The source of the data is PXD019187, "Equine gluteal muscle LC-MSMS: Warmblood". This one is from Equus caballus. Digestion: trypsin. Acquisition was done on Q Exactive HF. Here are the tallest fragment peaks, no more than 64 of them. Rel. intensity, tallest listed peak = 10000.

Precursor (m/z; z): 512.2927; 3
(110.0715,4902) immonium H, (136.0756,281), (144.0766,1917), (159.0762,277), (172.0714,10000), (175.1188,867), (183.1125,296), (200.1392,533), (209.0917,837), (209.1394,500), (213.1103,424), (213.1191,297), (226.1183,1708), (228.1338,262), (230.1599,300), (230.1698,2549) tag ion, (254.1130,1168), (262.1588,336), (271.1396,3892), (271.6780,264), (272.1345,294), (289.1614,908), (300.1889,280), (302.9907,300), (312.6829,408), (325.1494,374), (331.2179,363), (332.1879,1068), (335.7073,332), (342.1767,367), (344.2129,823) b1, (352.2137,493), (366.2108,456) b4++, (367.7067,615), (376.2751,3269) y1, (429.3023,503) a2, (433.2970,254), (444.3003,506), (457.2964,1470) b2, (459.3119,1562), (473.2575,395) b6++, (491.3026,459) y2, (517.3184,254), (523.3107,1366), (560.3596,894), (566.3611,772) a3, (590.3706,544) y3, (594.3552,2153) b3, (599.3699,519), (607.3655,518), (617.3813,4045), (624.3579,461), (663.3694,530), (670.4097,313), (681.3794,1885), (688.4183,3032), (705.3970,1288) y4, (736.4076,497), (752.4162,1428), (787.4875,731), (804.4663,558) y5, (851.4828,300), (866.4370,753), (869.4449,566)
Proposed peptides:
1. [+229.1629]-NLHHVDVDK[+229.1629] [confident]
Precursor mass error: -6.9 ppm
Bond coverage: 8 of 8
Protein: Titin (TTN, A0A5F5PKC5)
Location: 18305-18313
Species: Equus caballus
Precursor neutral mass: 1533.856 Da